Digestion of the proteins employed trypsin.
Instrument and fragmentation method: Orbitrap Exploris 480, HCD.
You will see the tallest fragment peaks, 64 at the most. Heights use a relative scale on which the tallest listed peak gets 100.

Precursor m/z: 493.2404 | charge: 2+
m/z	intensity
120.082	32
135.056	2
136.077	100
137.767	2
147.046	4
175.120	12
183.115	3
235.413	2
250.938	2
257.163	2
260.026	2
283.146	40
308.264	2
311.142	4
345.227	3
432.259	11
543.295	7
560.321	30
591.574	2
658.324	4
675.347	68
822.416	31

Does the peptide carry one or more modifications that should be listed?
The answer is no.

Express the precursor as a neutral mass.
984.466 Da, which is the difference m/z − 1.00728 multiplied by 2.

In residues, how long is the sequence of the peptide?
The peptide is 8 residues long.

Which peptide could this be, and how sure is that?
- YFDQSAVR (confidence 0.99)

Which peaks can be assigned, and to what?
mz,ion
175.120,y1
345.227,y3
432.259,y4
560.321,y5
675.347,y6
822.416,y7
311.142,b2
257.163,y2-NH3
543.295,y5-NH3
658.324,y6-NH3
283.146,a2
120.082,imm(F)
136.077,imm(Y)

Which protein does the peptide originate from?
von Willebrand factor A domain-containing protein 8 (LOC113501696, A0A7E5WDE9), residues 145 to 152.

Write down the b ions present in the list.
b2.

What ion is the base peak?
Identity of m/z 136.077: imm(Y) - the immonium ion of tyrosine.

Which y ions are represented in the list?
y1, y3, y4, y5, y6 and y7.